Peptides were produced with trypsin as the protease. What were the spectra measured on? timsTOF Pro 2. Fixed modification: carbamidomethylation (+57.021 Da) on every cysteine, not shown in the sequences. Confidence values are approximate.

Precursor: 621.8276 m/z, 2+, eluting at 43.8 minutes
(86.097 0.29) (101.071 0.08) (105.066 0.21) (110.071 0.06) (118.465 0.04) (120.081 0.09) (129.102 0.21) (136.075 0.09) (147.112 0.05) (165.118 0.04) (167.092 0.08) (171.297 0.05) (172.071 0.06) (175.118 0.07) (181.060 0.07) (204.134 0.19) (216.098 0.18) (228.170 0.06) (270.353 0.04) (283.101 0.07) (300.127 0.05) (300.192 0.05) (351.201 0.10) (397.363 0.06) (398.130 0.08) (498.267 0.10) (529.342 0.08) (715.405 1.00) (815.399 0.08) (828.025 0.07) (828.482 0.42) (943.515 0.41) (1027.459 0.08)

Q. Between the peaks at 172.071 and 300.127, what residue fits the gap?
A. The separation is 128.056, consistent with glutamine (Q) at residue mass 128.059.

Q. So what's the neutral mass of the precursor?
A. The m/z less the proton mass (1.00728), all multiplied by 2, is 1241.641 Da.

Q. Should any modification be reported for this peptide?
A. No, none.

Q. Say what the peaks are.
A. 175.118 is y1, 529.342 is y4, 715.405 is y6, 828.482 is y7, 943.515 is y8, 172.071 is b2, 300.127 is b3, 283.101 is b3-NH3, 398.130 is b4-NH3, 86.097 is immonium L/I, 101.071 is immonium Q

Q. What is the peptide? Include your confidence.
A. NGQDIGELQLR [99%]

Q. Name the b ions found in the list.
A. b2 and b3.